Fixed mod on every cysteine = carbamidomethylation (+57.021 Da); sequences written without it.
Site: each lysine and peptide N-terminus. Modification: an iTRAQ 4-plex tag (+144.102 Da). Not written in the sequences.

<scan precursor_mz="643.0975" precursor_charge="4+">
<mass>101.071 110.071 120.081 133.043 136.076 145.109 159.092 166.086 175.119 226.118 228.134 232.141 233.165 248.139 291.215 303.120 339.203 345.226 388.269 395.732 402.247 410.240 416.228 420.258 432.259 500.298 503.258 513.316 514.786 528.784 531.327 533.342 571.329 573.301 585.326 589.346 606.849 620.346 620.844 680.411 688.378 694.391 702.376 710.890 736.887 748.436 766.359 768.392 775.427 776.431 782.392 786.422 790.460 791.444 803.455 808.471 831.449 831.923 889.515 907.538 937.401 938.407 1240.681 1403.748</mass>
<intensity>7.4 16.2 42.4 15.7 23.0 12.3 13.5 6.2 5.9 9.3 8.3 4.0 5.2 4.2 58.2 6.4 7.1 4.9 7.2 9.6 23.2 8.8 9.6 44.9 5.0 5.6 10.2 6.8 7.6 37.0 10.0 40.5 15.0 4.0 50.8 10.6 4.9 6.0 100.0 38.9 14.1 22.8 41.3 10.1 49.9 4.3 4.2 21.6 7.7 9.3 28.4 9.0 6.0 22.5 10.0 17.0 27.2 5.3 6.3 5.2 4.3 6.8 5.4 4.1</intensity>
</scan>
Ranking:
1) SLSVYHPQLAYCVVQFLEK - very high, 99%
Theoretical neutral mass: 2568.3654 Da
Intensity explained: 76%
Bonds covered: 17 of 18
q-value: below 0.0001
Neutral mass: 2568.361 Da
Stretches of unproven order: P7-Q8
Peaks accounted for: {"imm. Q": 101.071, "imm. H": 110.071, "imm. F": 120.081, "imm. C(cam)": 133.043, "imm. Y": 136.076, "intact tag": 145.109, "int PQ": 226.118, "int VQ": 228.134, "b1": 232.141, "y1": 291.215, "int PQL": 339.203, "b2": 345.226, "y5-H2O²⁺": 395.732, "y2-H2O": 402.247, "int PQLA": 410.240, "b6²⁺": 416.228, "y2": 420.258, "b3": 432.259, "b4-H2O": 513.316, "b8²⁺": 528.784, "b4": 531.327, "y3": 533.342, "int PQLAY": 573.301, "b9²⁺": 585.326, "b10²⁺": 620.844, "y4": 680.411, "b5": 694.391, "b11²⁺": 702.376, "b12²⁺": 782.392, "y5-H2O": 790.460, "y5-NH3": 791.444, "a6": 803.455, "y5": 808.471, "b6": 831.449, "b13²⁺": 831.923, "y6": 907.538, "b10": 1240.681, "b11": 1403.748}

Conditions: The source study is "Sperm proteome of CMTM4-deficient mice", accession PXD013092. The analysed material came from Mus musculus. Sample conditions: material: sperm; itraq mix: Cmtm4 knockout and wild type. Protein cleavage by trypsin. Recorded on Q Exactive.